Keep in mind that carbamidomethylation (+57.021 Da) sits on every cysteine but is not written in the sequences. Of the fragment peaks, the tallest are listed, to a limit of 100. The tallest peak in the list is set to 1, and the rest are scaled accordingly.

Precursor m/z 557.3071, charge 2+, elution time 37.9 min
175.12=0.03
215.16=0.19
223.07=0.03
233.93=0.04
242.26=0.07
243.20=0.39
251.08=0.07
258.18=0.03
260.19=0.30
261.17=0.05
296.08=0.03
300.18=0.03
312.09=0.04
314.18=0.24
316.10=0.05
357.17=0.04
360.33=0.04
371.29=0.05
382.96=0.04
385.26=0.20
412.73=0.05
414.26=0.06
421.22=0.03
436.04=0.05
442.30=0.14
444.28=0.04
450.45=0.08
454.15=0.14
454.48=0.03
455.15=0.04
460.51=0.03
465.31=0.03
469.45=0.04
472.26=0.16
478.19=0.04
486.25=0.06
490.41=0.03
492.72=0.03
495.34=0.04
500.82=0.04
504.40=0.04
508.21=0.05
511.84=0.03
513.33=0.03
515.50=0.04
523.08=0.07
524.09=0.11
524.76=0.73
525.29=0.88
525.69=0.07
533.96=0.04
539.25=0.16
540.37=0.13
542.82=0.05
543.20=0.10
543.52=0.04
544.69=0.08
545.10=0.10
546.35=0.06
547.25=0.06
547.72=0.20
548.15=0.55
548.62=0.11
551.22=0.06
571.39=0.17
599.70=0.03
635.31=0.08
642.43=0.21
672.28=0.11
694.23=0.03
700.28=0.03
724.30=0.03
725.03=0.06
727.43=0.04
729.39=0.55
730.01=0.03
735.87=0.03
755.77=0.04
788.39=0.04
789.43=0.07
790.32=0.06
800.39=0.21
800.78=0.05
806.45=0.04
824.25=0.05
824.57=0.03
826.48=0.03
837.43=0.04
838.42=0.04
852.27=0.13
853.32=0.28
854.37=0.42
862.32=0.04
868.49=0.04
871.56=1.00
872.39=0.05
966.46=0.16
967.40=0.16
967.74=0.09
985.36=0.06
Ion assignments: {"442.30": "y4", "571.39": "y5 +E", "642.43": "y6 +A", "729.39": "y7 +S", "800.39": "y8 +A", "871.56": "y9 +A", "243.20": "b2 +IE", "314.18": "b3 +A", "385.26": "b4 +A", "472.26": "b5 +S", "543.20": "b6 +A", "672.28": "b7 +E", "868.49": "b9 +PV", "967.40": "b10 +V", "296.08": "b3-H2O", "454.15": "b5-H2O", "525.29": "b6-H2O", "215.16": "a2", "548.15": "prec-H2O++", "872.39": "y9 M+1"}
Interpretation: IEAASAEPVVK
Confidence in the match: 99%
Calculated monoisotopic mass: 1112.6077 Da
Mass error: -7.3 ppm
Bonds covered: 8 of 10
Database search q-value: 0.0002
Protein match: 5'-nucleotidase (AB1Y20_008254, A0AB34IWM6)
Position in protein: 104-114
Taxon: Prymnesium parvum
Precursor neutral mass: 1112.600 Da

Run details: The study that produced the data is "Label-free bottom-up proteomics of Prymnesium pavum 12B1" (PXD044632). Biological source: Prymnesium parvum. Protein cleavage by trypsin. Instrument = Orbitrap Fusion; fragmentation = CID. Expect fragment mass errors of up to 0.5 m/z.